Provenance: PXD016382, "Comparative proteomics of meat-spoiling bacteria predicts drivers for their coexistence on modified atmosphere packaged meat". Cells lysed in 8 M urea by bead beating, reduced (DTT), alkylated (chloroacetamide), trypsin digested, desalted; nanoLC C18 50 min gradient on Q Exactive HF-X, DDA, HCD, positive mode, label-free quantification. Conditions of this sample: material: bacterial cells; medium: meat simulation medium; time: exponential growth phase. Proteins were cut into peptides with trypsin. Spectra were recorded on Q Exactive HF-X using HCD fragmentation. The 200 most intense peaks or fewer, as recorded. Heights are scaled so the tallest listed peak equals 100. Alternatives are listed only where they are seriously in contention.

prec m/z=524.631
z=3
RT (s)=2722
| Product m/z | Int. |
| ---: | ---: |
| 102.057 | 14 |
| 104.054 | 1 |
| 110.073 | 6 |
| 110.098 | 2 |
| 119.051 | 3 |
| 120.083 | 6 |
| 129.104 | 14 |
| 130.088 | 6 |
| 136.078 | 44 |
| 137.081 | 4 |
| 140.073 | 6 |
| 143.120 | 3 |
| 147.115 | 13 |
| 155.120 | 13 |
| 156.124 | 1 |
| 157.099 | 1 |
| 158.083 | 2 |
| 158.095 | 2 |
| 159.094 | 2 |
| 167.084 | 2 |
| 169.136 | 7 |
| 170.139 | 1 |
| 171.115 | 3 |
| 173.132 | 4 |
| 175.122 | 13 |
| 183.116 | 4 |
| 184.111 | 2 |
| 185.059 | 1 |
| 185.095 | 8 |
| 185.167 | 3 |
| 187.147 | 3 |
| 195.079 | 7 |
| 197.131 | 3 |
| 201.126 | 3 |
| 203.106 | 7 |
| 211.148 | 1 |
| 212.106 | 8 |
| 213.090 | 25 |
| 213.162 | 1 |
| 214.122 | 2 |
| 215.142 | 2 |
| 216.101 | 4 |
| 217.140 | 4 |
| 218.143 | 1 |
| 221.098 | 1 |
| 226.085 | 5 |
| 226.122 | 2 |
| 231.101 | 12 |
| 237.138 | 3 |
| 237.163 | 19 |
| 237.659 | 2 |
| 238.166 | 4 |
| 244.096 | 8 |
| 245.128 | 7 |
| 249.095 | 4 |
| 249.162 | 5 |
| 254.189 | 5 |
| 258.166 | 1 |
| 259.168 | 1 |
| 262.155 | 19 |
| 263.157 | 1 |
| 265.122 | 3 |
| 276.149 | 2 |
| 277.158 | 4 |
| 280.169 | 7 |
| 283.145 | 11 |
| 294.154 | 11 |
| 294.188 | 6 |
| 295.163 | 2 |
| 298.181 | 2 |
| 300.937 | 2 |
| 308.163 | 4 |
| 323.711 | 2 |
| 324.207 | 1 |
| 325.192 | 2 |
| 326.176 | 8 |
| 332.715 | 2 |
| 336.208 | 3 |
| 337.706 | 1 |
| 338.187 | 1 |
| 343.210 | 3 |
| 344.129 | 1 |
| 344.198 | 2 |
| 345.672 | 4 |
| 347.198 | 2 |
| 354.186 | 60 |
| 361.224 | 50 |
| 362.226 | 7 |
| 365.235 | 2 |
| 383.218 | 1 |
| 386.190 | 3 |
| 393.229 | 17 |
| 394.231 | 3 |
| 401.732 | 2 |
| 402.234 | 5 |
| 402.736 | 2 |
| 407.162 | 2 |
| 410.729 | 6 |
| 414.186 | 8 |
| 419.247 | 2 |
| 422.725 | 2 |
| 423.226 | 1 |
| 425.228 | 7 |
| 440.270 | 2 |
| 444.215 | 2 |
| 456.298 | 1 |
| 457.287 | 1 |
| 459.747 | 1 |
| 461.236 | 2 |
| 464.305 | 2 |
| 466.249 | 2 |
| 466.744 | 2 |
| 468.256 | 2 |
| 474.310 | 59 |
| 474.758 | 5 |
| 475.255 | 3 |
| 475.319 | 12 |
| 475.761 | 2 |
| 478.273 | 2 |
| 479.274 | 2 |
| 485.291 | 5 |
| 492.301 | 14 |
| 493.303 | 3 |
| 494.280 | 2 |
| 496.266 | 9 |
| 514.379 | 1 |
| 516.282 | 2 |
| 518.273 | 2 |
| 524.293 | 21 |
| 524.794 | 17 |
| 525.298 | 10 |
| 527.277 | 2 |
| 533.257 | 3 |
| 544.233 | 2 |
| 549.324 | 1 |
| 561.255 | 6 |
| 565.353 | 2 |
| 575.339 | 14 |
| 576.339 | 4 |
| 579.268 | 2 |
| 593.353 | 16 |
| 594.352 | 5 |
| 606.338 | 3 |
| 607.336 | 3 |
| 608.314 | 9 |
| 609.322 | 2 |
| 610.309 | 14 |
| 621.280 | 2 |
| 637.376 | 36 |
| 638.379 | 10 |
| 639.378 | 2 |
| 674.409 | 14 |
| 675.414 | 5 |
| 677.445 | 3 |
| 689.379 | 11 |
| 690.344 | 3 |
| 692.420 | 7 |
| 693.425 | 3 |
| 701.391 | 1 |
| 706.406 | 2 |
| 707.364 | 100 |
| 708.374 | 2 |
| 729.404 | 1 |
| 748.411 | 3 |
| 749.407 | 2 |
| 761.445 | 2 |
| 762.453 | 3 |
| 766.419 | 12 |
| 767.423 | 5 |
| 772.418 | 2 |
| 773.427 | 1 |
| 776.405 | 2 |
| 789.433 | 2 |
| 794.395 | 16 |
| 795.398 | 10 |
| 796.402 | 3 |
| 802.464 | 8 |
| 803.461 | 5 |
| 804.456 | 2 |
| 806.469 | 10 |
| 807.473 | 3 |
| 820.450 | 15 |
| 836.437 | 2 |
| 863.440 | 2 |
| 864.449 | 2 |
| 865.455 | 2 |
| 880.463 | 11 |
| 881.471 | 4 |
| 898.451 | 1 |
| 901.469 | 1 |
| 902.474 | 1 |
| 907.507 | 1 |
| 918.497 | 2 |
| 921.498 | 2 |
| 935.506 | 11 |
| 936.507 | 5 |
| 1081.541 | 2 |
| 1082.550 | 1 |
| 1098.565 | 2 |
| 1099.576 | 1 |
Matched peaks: 175.122 = y1 +R, 262.155 = y2 +S, 361.224 = y3 +V, 474.310 = y4 +L, 237.659 = y4^2+, 637.376 = y5 +Y, 766.419 = y6 +E, 880.463 = y7 +N, 157.099 = b2 +GV, 393.229 = b4 +HV, 492.301 = b5 +V, 593.353 = b6 +T, 692.420 = b7 +V, 806.469 = b8 +N, 935.506 = b9 +E, 468.256 = b9^2+, 1098.565 = b10 +Y, 606.338 = b11^2+ +L, 158.095 = y1-NH3, 245.128 = y2-NH3, 343.210 = y3-H2O, 344.198 = y3-NH3, 456.298 = y4-H2O, 457.287 = y4-NH3, 748.411 = y6-H2O, 863.440 = y7-NH3, 276.149 = b3-H2O, 575.339 = b6-H2O, 674.409 = b7-H2O, 337.706 = b7-H2O^2+, 789.433 = b8-NH3, 459.747 = b9-NH3^2+, 1081.541 = b10-NH3, 129.104 = a2, 365.235 = a4, 464.305 = a5, 565.353 = a6, 907.507 = a9, 336.208 = VHV internal, 407.162 = NEY internal, 444.215 = TVNE internal, 102.057 = imm(E), 110.073 = imm(H), 136.078 = imm(Y), 137.081 = imm(Y) isotope, 263.157 = y2 isotope, 362.226 = y3 isotope, 394.231 = b4 isotope, 493.303 = b5 isotope, 576.339 = b6-H2O isotope, 594.352 = b6 isotope, 638.379 = y5 isotope, 639.378 = y5 2nd isotope, 675.414 = b7-H2O isotope, 693.425 = b7 isotope, 767.423 = y6 isotope, 807.473 = b8 isotope, 881.471 = y7 isotope, 936.507 = b9 isotope, 1082.550 = b10-NH3 isotope, 1099.576 = b10 isotope
Ranked matches:
#1 GVHVVTVNEYLVSR - 99%
Modifications: none; Calculated monoisotopic mass: 1570.8467 Da; Bonds covered: 11 of 13; Species: Brochothrix thermosphacta; Measured neutral mass: 1570.871 Da; Order not fixed by the main ion series: G1-V2, H3-V4